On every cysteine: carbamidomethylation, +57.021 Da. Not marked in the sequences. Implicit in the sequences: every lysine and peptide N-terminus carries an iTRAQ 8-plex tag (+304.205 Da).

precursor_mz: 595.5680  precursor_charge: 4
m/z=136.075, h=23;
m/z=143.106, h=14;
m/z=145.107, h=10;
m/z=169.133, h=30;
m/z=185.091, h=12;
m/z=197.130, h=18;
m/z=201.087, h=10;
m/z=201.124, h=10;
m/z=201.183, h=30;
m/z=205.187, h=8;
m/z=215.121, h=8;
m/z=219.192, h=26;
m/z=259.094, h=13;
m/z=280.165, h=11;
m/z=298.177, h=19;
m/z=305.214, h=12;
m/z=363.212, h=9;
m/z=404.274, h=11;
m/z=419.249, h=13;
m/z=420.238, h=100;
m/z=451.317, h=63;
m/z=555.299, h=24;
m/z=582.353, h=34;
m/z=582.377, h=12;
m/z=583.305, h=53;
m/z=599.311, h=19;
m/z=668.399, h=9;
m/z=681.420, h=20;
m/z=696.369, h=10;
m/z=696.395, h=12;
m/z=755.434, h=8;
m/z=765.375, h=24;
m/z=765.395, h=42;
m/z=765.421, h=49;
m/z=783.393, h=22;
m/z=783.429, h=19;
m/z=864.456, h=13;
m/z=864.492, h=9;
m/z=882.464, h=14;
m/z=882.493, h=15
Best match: DYLSVPVTTAEFAVMK
Conf.: firm, 99%
Modified residues: only the fixed ones | Molecular formula: C95[13C]14H175N23[15N]2O31S | Matched intensity: 63%
Fragment matches: {"451.32": "y1", "582.35": "y2", "681.42": "y3", "420.24": "b1", "583.31": "b2", "696.40": "b3", "783.43": "b4", "882.49": "b5", "765.42": "b4-H2O", "864.49": "b5-H2O", "555.30": "a2", "668.40": "a3", "169.13": "int. VP-CO", "197.13": "int. VP", "201.09": "int. AE", "201.12": "int. LS", "280.17": "int. PVT-H2O", "298.18": "int. PVT", "136.08": "immonium Y", "305.21": "cleaved tag"}

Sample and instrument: Derived from Arachis hypogaea. Experimental condition: run type: fraction series; material: shell; extract: high-pH reversed-phase peptide fraction; itraq channels: mixed treatment conditions. The protein sample was treated with trypsin for digestion. Mass spectrometer used: TripleTOF 5600.